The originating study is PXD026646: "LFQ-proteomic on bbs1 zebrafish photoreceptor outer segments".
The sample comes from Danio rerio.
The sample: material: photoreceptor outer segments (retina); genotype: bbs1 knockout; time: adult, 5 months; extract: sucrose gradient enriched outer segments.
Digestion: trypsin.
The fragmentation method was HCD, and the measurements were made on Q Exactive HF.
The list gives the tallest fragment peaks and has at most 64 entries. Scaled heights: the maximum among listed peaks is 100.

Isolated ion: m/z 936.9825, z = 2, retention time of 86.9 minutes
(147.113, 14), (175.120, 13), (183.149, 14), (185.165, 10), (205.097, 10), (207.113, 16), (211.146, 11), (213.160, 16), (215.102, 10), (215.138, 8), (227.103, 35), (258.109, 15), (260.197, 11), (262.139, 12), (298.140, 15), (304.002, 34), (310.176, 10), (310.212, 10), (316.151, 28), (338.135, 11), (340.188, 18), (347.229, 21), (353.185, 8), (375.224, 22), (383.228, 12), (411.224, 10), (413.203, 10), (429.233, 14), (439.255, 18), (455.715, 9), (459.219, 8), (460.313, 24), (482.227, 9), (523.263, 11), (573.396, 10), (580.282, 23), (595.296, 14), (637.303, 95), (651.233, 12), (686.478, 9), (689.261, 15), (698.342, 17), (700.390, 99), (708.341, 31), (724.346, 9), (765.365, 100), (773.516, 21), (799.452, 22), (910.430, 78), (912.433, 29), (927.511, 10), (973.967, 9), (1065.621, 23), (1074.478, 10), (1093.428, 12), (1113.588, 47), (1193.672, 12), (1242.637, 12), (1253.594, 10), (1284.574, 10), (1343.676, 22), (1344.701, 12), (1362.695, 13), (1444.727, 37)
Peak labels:
y1 +K 147.113
y2 +D 262.139
y3 +I 375.224
y6 +PEV 700.390
y7 +V 799.452
y8 +Q 927.511
y9 +W 1113.588
y10 +E 1242.637
y11 +T 1343.676
y12 +T 1444.727
b2 +VD 215.102
b3 +T 316.151
b4 +I 429.233
b3-H2O 298.140
b4-H2O 411.224
b11-NH3 1253.594
int(PEVI) 439.255
Leading candidate: VDTITTEWQVPEVIDK - very high, 99%
Formula: C84H133N19O29 | Precursor mass error: -0.6 ppm | Share of listed intensity explained: 30% | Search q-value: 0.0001 | From protein: SEC14-like lipid-binding 8 (sec14l8, A2BIR0) | Protein positions: 68-83